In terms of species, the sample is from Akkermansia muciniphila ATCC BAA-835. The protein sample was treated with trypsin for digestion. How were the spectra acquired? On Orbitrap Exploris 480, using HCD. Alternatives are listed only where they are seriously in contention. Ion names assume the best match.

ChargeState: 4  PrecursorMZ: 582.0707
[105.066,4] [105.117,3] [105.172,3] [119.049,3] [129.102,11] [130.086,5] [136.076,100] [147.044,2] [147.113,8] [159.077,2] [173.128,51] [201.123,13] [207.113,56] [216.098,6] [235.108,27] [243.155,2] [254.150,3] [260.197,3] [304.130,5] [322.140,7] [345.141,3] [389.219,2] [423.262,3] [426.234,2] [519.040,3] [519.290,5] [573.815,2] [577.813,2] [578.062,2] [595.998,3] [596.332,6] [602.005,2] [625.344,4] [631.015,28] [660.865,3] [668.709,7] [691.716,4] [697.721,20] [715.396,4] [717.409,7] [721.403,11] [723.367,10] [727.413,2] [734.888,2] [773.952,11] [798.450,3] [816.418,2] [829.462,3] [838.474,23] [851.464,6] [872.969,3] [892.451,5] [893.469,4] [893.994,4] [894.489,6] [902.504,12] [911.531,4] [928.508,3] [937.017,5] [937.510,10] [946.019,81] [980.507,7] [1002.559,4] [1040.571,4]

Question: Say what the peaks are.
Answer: 129.102 [y1-H2O], 130.086 [y1-NH3], 136.076 [Imm-Y], 147.113 [y1], 159.077 [int AS], 173.128 [int SI-CO], 201.123 [int SI], 207.113 [a2], 216.098 [int SQ], 235.108 [b2], 260.197 [y2], 304.130 [b3-H2O], 322.140 [b3], 345.141 [int SQE], 423.262 [y3], 426.234 [y7++], 573.815 [y10-H2O++], 577.813 [p-NH3++++], 578.062 [p-NH3++++ iso1], 602.005 [y15+++], 631.015 [y16+++], 660.865 [y11++], 668.709 [y17+++], 697.721 [y18+++], 717.409 [y12++], 721.403 [y19+++], 723.367 [y6], 773.952 [y13++], 829.462 [y14-H2O++], 838.474 [y14++], 851.464 [y7], 893.994 [y15-NH3++], 894.489 [y15-NH3++ iso1], 902.504 [y15++], 937.017 [y16-H2O++], 937.510 [y16-NH3++], 946.019 [y16++], 980.507 [y8], 1002.559 [y17++]

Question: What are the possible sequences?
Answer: YASISQEILRAIEKGNEYLK (99%)

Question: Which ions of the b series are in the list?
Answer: b2 and b3.

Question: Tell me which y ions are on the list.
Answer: y1, y2, y3, y6, y7, y8, y11, y12, y13, y14, y15, y16, y17, y18 and y19.

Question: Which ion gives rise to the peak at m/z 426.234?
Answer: Identity of m/z 426.234: y7++ - the last 7 residues (KGNEYLK), charge 2+.

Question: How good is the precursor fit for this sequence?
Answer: m/z (calc) = 582.0667; error = +6.9 ppm.